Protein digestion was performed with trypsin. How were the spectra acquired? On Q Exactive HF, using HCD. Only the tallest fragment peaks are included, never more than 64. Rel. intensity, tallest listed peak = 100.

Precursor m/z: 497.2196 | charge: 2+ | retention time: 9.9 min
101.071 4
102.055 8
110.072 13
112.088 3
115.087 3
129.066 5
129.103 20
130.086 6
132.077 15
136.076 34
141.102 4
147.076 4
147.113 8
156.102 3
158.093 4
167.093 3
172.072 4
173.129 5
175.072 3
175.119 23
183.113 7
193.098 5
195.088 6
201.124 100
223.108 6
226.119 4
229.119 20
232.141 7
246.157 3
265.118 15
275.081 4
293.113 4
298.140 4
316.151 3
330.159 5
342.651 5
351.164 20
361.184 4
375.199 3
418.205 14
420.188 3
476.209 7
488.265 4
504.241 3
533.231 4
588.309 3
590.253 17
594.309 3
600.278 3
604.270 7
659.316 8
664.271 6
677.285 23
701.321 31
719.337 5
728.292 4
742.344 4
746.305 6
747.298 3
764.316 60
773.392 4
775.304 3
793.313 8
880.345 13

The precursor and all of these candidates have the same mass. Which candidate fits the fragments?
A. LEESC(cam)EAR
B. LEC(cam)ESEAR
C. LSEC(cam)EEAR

Choice C (LSEC(cam)EEAR).

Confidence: near certain
Marked peaks: 175.119 y1, 246.157 y2, 375.199 y3, 504.241 y4, 664.271 y5, 793.313 y6, 880.345 y7, 201.124 b2, 158.093 y1-NH3, 775.304 y6-H2O, 183.113 b2-H2O, 173.129 a2, 102.055 imm. E, 112.088 imm. R-NH3